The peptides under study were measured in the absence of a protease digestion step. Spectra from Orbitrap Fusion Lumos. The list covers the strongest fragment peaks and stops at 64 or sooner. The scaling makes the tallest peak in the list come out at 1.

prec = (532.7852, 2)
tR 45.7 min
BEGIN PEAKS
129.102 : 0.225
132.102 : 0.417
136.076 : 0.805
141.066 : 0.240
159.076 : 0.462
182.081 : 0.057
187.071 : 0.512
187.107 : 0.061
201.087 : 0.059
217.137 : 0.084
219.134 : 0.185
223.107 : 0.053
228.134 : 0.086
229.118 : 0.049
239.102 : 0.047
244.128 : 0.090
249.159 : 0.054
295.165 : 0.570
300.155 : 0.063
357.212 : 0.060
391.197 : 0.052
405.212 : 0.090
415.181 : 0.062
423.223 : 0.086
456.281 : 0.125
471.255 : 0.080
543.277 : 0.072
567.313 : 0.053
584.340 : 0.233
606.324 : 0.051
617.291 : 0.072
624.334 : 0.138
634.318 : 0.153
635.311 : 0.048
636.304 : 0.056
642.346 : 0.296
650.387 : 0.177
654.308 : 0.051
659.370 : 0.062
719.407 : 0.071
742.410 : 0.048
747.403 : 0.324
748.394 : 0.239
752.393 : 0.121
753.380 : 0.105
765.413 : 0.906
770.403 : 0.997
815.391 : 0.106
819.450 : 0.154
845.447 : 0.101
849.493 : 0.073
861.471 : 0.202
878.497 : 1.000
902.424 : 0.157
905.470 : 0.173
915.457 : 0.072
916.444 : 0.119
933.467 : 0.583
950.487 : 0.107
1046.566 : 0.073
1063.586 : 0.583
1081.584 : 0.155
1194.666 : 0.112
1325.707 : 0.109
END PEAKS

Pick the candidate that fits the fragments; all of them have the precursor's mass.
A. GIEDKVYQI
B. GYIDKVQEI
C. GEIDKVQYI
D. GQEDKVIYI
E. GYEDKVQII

Select C (GEIDKVQYI). Matched b and y ions: 9 for A, 2 for B, 13 for C, 4 for D and 2 for E.

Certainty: 0.99
Fragment matches: 132.102 [y1]; 136.076 [imm(Y)]; 159.076 [a2]; 187.071 [b2]; 228.134 [int(VQ)]; 229.118 [int(ID)]; 244.128 [int(DK)]; 295.165 [y2]; 300.155 [b3]; 357.212 [int(IDK)]; 391.197 [int(VQY)]; 405.212 [y3-H2O]; 415.181 [b4]; 423.223 [y3]; 456.281 [int(IDKV)]; 471.255 [int(DKVQ)]; 543.277 [b5]; 624.334 [b6-H2O]; 642.346 [b6]; 650.387 [y5]; 742.410 [a7]; 747.403 [y6-H2O]; 748.394 [y6-NH3]; 752.393 [b7-H2O]; 753.380 [b7-NH3]; 765.413 [y6]; 770.403 [b7]; 861.471 [y7-NH3]; 878.497 [y7]; 905.470 [a8]; 915.457 [b8-H2O]; 916.444 [b8-NH3]; 933.467 [b8]